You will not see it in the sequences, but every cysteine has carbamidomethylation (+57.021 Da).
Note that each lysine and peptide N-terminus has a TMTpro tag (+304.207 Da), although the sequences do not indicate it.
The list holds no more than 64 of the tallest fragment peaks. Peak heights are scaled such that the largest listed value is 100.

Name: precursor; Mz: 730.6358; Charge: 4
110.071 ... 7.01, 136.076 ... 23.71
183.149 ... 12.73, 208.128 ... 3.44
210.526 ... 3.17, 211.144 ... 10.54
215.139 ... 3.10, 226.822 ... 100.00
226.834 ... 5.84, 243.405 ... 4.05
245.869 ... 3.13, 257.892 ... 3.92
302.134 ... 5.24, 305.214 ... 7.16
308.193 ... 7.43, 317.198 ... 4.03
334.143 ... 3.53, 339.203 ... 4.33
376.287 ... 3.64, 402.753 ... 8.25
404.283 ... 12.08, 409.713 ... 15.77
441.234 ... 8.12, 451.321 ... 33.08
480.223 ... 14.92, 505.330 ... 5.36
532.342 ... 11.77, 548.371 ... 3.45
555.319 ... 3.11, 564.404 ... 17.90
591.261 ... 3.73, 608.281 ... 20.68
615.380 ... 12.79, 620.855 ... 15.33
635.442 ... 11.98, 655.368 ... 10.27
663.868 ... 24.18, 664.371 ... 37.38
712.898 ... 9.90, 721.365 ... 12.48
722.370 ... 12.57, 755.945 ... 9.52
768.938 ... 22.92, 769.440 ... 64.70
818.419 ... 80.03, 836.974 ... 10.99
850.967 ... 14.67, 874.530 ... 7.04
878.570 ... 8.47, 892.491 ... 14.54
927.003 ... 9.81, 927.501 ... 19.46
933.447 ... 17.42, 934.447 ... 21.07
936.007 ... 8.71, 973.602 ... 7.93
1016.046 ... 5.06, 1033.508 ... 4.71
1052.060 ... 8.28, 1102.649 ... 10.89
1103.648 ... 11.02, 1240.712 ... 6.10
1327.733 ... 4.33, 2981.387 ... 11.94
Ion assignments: 480.223 -> y4, 608.281 -> y5, 721.365 -> y6, 818.419 -> y7, 409.713 -> y7++, 933.447 -> y8, 404.283 -> b1, 532.342 -> b2, 874.530 -> b6, 973.602 -> b7, 1102.649 -> b8, 663.868 -> b10++, 768.938 -> b12++, 591.261 -> y5-NH3, 615.380 -> b3-H2O, 376.287 -> a1, 302.134 -> internal SVD, 339.203 -> internal PLQ, 110.071 -> Imm-H, 136.076 -> Imm-Y, 305.214 -> tag ion, 664.371 -> b10++ M+1, 1103.648 -> b8 M+1
Interpretation: VQTLGAVEHSPLYTSVDPLQSMSR - 0.99
Mods: only the fixed ones; Chemical formula: C121[13C]7H208N32[15N]2O41S; Monoisotopic mass: 2918.5132 Da; Mass error: +0.3 ppm; Explained intensity: 42%; Bond coverage: 12 of 23; Precursor neutral mass: 2918.514 Da; Residues the ladder does not order: T3-A6, H9-S10, P11-L12, Y13-V16, S21-R24

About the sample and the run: Digestion: trypsin. Note that the instrument was Orbitrap Fusion Lumos.